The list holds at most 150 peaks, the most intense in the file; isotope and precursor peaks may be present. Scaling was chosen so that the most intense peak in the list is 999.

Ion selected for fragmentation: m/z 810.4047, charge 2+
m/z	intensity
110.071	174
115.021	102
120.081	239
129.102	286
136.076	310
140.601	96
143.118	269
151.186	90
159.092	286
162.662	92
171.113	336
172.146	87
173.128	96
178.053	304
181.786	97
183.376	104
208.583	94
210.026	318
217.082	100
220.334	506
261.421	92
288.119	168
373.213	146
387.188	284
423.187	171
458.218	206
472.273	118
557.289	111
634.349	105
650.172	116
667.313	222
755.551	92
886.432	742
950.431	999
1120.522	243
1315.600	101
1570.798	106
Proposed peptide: VATDLGIPADLMM(+15.99)EK
Match confidence: 0.90
Could also be: VATDLGIPADLM(+15.99)MEK (confidence 0.05)
Formula: C69H118N16O24S2; Explained intensity: 48%; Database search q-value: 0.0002; Measured neutral mass: 1618.795 Da; Order not fixed by the main ion series: V1-A2, T3-D4, P8-D10, L11-M12, M13-K15
Assigned peaks (best match):
y3 +M(+15.99)EK 423.187
y5 +LM 667.313
y8 +PAD 950.431
y10 +GI 1120.522
b2 +VA 171.113
b4 +TD 387.188
b6 +LG 557.289
y1-H2O 129.102
y8-CH4SO 886.432
a2 143.118
internal-ATD 288.119

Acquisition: Proteins were digested with trypsin. Source instrument: Orbitrap Fusion. The software merged each recognised isotope cluster into one peak at charge 1.